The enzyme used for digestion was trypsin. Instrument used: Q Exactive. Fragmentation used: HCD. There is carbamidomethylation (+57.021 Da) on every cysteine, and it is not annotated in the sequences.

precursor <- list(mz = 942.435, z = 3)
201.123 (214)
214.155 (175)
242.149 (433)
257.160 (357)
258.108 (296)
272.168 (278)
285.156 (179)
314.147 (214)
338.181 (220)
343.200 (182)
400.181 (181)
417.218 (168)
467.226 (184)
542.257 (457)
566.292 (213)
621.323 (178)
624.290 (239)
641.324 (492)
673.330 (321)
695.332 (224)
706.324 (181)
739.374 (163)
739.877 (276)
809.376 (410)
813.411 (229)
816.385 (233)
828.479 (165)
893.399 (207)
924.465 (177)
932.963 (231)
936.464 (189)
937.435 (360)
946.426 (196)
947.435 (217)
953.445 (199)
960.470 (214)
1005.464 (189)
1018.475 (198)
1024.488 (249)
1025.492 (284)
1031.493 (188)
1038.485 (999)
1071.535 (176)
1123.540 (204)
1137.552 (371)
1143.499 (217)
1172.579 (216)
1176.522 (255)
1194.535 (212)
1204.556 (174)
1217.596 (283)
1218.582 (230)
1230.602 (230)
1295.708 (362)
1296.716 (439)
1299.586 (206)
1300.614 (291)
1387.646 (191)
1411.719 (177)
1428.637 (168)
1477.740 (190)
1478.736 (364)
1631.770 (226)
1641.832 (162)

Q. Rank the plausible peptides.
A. TAANSFDASVETPFSYVTQNEVEYR
Assignment confidence: high, 99%

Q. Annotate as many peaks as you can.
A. 1038.485 = y8 | 809.376 = y6 | 1137.552 = y9 | 937.435 = y7 | 1300.614 = y10 | 1176.522 = b12-H2O | 1024.488 = y17++ | 816.385 = y13++ | 1631.770 = y13 | 695.332 = y5 | 338.181 = y2 | 947.435 = b10-H2O isotope | 566.292 = y4 | 1194.535 = b12 | 946.426 = b10-H2O | 1387.646 = y11 | 467.226 = y3

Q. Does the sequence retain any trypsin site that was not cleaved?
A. There are none.